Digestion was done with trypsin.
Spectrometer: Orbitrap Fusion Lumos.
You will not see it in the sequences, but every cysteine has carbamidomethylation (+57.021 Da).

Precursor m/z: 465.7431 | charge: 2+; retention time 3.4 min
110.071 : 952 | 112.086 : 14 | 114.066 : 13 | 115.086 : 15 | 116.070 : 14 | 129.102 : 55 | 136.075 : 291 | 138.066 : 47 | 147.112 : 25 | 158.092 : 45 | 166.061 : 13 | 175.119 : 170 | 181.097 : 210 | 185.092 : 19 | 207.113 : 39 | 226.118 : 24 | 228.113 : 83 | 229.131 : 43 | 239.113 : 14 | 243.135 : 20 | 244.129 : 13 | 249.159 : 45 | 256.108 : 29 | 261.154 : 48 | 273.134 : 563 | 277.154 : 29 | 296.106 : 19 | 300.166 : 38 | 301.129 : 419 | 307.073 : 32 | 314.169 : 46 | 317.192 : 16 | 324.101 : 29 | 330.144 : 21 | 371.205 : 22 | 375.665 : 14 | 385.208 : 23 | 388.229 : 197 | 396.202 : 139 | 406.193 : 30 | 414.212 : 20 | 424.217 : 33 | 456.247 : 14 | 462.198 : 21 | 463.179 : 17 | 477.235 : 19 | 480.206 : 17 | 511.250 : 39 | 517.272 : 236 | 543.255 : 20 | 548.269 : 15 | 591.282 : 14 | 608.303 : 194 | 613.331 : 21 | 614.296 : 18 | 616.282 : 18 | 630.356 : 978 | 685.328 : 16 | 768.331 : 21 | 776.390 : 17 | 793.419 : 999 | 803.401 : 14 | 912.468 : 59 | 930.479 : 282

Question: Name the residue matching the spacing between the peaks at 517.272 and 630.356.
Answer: Gap of 113.084 observed, consistent with residue mass 113.084 for leucine or isoleucine (L/I).

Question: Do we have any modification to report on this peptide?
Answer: No reportable modification.

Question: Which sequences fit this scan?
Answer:
- HYLEAAAR (0.99)

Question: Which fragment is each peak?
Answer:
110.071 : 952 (immonium H) | 112.086 : 14 (immonium R-NH3) | 114.066 : 13 (?) | 115.086 : 15 (?) | 116.070 : 14 (?) | 129.102 : 55 (?) | 136.075 : 291 (immonium Y) | 138.066 : 47 (?) | 147.112 : 25 (?) | 158.092 : 45 (y1-NH3) | 166.061 : 13 (?) | 175.119 : 170 (y1) | 181.097 : 210 (?) | 185.092 : 19 (?) | 207.113 : 39 (?) | 226.118 : 24 (?) | 228.113 : 83 (?) | 229.131 : 43 (y2-NH3) | 239.113 : 14 (?) | 243.135 : 20 (int. LE) | 244.129 : 13 (?) | 249.159 : 45 (int. YL-CO) | 256.108 : 29 (?) | 261.154 : 48 (?) | 273.134 : 563 (a2) | 277.154 : 29 (int. YL) | 296.106 : 19 (?) | 300.166 : 38 (y3-NH3) | 301.129 : 419 (b2) | 307.073 : 32 (?) | 314.169 : 46 (int. LEA) | 317.192 : 16 (y3) | 324.101 : 29 (?) | 330.144 : 21 (?) | 371.205 : 22 (y4-NH3) | 375.665 : 14 (?) | 385.208 : 23 (int. LEAA) | 388.229 : 197 (y4) | 396.202 : 139 (b3-H2O) | 406.193 : 30 (int. YLE) | 414.212 : 20 (b3) | 424.217 : 33 (?) | 456.247 : 14 (?) | 462.198 : 21 (?) | 463.179 : 17 (?) | 477.235 : 19 (int. YLEA) | 480.206 : 17 (?) | 511.250 : 39 (?) | 517.272 : 236 (y5) | 543.255 : 20 (b4) | 548.269 : 15 (?) | 591.282 : 14 (?) | 608.303 : 194 (?) | 613.331 : 21 (y6-NH3) | 614.296 : 18 (b5) | 616.282 : 18 (?) | 630.356 : 978 (y6) | 685.328 : 16 (b6) | 768.331 : 21 (?) | 776.390 : 17 (y7-NH3) | 793.419 : 999 (y7) | 803.401 : 14 (?) | 912.468 : 59 (?) | 930.479 : 282 (parent)

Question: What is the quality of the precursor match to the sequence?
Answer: Error -0.3 ppm vs. calculated m/z 465.7432.

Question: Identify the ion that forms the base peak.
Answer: m/z: 793.419 | Ion: y7 | Description: the last 7 residues (YLEAAAR), charge 1+

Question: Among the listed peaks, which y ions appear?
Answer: y1, y3, y4, y5, y6 and y7.